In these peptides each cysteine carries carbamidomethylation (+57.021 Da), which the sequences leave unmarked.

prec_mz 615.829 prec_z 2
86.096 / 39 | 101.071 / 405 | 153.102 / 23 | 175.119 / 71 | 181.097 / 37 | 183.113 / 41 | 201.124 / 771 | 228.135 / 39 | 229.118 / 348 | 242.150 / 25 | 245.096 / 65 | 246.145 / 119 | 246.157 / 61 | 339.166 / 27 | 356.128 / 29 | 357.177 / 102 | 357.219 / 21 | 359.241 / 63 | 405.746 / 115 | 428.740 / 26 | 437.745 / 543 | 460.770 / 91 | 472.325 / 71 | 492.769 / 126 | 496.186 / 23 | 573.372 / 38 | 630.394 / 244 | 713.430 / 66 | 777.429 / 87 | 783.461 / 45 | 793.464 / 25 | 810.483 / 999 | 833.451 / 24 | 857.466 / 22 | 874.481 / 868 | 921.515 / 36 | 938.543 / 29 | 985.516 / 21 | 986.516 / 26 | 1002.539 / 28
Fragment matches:
m/z 175.119: y1 +R
m/z 246.157: y2 +A
m/z 359.241: y3 +L
m/z 472.325: y4 +L
m/z 573.372: y5 +T
m/z 630.394: y6 +G
m/z 777.429: y7 +M(+15.99)
m/z 874.481: y8 +P
m/z 437.745: y8^2
m/z 1002.539: y9 +Q
m/z 229.118: b2 +DL
m/z 357.177: b3 +Q
m/z 713.430: y7-CH4SO
m/z 810.483: y8-CH4SO
m/z 405.746: y8-CH4SO^2
m/z 428.740: y8-H2O^2
m/z 938.543: y9-CH4SO
m/z 492.769: y9-H2O^2
m/z 339.166: b3-H2O
m/z 201.124: a2
m/z 242.150: int LQ
m/z 245.096: int PM(+15.99)
m/z 86.096: immonium L/I
m/z 101.071: immonium Q
Candidate: DLQPM(+15.99)GTLLAR (0.99)
Mods: oxidation on M5 | Cleavages seen: 9 of 10 | Measured neutral mass: 1229.643 Da | Order not shown by the fragments: D1-L2

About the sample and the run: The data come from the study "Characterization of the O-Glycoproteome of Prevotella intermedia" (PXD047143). Origin (species): Prevotella intermedia ATCC 25611 = DSM 20706. Sample conditions: strain: ATCC 25611. Proteins were cut into peptides with trypsin. Spectra from Orbitrap Fusion Lumos.